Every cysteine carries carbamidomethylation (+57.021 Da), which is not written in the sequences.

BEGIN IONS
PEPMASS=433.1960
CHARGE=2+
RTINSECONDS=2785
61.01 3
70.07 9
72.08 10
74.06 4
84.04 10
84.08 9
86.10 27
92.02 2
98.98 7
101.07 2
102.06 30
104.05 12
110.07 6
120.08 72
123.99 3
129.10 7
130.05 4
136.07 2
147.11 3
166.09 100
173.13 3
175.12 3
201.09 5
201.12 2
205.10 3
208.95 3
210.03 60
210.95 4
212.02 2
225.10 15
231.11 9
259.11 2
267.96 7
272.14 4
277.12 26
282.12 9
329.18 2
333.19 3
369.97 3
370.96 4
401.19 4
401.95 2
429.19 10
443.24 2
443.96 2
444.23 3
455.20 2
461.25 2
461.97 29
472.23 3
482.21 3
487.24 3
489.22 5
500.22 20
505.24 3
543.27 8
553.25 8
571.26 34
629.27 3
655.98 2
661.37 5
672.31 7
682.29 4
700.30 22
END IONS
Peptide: SHGFAAEF
Certainty: 99%
PTMs: none
Cleavages seen: 6 of 7
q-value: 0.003
Observed mass: 864.377 Da
Order taken from the database: S1-H2
Fragment annotation: 84.04 is Imm-E-H2O | 102.06 is Imm-E | 110.07 is Imm-H | 120.08 is Imm-F | 166.09 is y1 | 201.09 is internal AE | 205.10 is internal GF | 225.10 is b2 | 277.12 is y2-H2O | 282.12 is b3 | 401.19 is a4 | 429.19 is b4 | 472.23 is a5 | 482.21 is b5-H2O | 500.22 is b5 | 543.27 is a6 | 553.25 is b6-H2O | 571.26 is b6 | 672.31 is a7 | 682.29 is b7-H2O | 700.30 is b7

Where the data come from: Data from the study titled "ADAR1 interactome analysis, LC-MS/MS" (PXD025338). Sample: Homo sapiens. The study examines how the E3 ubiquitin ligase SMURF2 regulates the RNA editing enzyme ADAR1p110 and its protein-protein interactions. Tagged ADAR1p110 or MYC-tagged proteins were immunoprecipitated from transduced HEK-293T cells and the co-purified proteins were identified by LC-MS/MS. The sample: strain: HEK-293T; material: cells. Digestion protease: trypsin. Peptides were fragmented with HCD and the spectra were recorded on Q Exactive.